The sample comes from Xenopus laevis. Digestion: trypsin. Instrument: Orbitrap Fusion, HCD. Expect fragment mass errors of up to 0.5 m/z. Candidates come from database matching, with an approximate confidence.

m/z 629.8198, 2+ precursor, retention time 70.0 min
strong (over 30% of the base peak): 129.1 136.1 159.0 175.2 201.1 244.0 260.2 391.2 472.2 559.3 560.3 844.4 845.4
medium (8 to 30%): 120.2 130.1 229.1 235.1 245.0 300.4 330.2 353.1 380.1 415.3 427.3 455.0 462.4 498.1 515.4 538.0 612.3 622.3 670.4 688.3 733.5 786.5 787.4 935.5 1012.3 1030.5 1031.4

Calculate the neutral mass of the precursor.
1257.625 Da = 2 × (m/z − 1.00728).

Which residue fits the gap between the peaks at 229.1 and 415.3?
Gap 186.2: tryptophan (W), residue mass 186.1.

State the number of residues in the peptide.
Its length is 11 residues.

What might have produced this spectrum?
1) DIWGVEPSDLK (secure)

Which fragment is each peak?
y2 260.2, y4 462.4, y5 559.3, y6 688.3, y7 787.4, y8 844.4, y9 1030.5, b2 229.1, b3 415.3, b4 472.2, y1-H2O 129.1, y6-H2O 670.4, a2 201.1, W immonium 159.0, y9 isotope 1031.4

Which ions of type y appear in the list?
y2, y4, y5, y6, y7, y8 and y9.

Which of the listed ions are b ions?
b2, b3 and b4.

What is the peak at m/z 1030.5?
The peak at m/z 1030.5 comes from y9, that is, the last 9 residues (WGVEPSDLK), charge 1+.

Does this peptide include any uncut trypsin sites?
It has none.